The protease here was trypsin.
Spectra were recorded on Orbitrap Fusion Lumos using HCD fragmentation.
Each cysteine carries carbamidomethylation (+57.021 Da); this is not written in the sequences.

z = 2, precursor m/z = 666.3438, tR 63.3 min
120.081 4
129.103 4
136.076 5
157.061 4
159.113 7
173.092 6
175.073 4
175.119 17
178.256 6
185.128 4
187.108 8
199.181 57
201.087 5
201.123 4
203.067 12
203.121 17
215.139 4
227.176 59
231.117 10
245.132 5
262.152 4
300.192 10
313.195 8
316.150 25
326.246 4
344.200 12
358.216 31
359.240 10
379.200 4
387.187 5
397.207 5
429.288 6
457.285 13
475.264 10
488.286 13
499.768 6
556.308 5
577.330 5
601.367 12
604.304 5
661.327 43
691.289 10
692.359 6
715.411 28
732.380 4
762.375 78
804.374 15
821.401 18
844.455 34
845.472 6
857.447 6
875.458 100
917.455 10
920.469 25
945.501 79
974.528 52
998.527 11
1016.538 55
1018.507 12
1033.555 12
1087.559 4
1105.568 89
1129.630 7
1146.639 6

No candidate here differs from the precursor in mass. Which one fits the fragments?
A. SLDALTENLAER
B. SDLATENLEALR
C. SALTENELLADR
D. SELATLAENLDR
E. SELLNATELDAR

B

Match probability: 0.99
Annotation: [(175.119, "y1"), (359.240, "y3"), (488.286, "y4"), (601.367, "y5"), (715.411, "y6"), (844.455, "y7"), (945.501, "y8"), (1016.538, "y9"), (1129.630, "y10"), (203.067, "b2"), (316.150, "b3"), (387.187, "b4"), (998.527, "y9-H2O"), (499.768, "y9-H2O 2+"), (556.308, "y10-H2O 2+"), (175.073, "a2")]
Probable co-eluting peptide: IIMVLTGENVSR, 2+, precursor 666.37. Ions: b2 227.176, y2 262.152, b3 358.216, b4 457.285, y4 475.264, y5 604.304, y6 661.327, y7 762.375, y8 875.458, y9 974.528, y10 1105.568